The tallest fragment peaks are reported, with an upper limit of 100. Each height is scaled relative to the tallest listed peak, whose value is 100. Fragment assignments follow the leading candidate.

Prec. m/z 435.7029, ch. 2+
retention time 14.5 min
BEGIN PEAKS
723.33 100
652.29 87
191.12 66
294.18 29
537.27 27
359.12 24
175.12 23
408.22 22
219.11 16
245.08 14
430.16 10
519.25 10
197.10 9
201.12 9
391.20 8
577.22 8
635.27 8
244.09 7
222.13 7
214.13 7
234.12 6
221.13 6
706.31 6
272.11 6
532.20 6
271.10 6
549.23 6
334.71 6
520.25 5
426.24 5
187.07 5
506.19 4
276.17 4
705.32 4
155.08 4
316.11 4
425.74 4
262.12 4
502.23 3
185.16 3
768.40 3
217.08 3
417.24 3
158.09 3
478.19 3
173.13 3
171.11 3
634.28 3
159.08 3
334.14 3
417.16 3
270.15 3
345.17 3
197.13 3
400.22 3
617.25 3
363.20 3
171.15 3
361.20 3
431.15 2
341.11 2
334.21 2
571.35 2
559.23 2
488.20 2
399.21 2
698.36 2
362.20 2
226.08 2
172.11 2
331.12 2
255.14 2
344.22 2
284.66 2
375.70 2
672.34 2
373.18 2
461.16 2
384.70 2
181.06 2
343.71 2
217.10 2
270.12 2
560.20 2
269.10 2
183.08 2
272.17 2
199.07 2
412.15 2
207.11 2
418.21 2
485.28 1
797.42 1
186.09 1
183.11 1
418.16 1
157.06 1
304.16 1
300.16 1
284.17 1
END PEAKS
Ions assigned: 294.18 = y2 +FK, 408.22 = y3 +N, 537.27 = y4 +E, 652.29 = y5 +D, 723.33 = y6 +A, 219.11 = b2 +FA, 334.14 = b3 +D, 577.22 = b5 +EN, 276.17 = y2-H2O, 391.20 = y3-NH3, 519.25 = y4-H2O, 634.28 = y5-H2O, 635.27 = y5-NH3, 705.32 = y6-H2O, 706.31 = y6-NH3, 560.20 = b5-NH3, 191.12 = a2, 549.23 = a5, 159.08 = int. AD-CO, 187.07 = int. AD, 217.08 = int. DE-CO, 226.08 = int. EN-H2O, 234.12 = int. NF-CO, 244.09 = int. EN, 245.08 = int. DE, 262.12 = int. NF, 316.11 = int. ADE, 341.11 = int. DEN-H2O, 359.12 = int. DEN, 430.16 = int. ADEN, 506.19 = int. DENF
Candidate sequences:
1. FADENFK	almost certain
Mods: none
Mass error: -0.8 ppm
Precursor neutral mass: 869.391 Da
Residues the ladder does not order: F6-K7

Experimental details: The sample was sourced from Nicotiana benthamiana. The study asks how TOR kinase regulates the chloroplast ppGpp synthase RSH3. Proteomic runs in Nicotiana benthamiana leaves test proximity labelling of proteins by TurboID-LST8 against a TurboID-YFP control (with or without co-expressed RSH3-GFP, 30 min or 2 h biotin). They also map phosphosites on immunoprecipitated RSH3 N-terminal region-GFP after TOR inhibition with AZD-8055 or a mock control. Protein digestion was performed with trypsin. Setup: Q Exactive, HCD.